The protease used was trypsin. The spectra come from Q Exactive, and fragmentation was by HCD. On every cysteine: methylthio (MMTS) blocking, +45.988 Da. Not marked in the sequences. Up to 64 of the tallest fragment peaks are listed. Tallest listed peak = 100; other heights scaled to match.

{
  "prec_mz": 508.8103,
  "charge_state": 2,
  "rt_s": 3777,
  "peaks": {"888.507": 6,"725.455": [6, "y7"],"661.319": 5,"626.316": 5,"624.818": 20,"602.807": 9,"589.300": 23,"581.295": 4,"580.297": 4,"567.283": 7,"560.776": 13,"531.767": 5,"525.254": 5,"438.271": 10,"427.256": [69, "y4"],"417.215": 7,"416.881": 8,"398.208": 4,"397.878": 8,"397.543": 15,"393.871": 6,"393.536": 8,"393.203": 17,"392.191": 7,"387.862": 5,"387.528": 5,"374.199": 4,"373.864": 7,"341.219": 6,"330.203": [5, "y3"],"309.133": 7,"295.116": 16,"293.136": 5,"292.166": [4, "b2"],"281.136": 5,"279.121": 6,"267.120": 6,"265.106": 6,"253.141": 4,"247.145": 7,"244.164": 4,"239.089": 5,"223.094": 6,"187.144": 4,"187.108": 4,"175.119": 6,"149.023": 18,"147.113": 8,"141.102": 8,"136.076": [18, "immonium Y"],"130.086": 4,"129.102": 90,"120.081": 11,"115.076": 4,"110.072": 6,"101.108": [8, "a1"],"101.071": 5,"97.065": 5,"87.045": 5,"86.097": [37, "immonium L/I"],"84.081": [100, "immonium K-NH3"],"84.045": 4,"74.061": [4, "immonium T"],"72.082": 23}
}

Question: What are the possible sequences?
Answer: KYGLKPPTL
P(correct): 99%

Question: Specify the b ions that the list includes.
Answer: b2.

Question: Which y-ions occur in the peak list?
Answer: y3, y4 and y7.